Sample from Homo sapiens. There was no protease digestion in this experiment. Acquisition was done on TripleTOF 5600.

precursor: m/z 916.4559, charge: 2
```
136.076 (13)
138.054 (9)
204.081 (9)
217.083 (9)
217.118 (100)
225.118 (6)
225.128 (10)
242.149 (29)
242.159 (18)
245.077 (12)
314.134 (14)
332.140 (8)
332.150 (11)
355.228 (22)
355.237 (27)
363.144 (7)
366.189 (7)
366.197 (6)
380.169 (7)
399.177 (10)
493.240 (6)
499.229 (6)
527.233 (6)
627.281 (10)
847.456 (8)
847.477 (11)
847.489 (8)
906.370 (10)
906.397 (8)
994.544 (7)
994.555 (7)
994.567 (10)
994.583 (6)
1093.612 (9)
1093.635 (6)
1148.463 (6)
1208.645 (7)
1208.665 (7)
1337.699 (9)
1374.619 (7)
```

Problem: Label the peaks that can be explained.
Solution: {"imm. Y": 136.076, "internal-DE-CO": 217.083, "y2": 217.118, "b2": 242.149, "internal-DE": 245.077, "y3-H2O": 314.134, "y3": 332.150, "b3": 355.237, "internal-QNH": 380.169, "internal-NHF": 399.177, "internal-HFVD": 499.229, "internal-QNHF": 527.233, "b7": 847.477, "b8": 994.544, "b9": 1093.612, "b10": 1208.645, "b11": 1337.699}

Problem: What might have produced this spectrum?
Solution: IQLIQNHFVDEYDPT, probability 99%

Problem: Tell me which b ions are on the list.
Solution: b2, b3, b7, b8, b9, b10 and b11.

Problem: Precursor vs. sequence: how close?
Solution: The theoretical value, m/z 916.4467, yields a relative error of +10.0 ppm.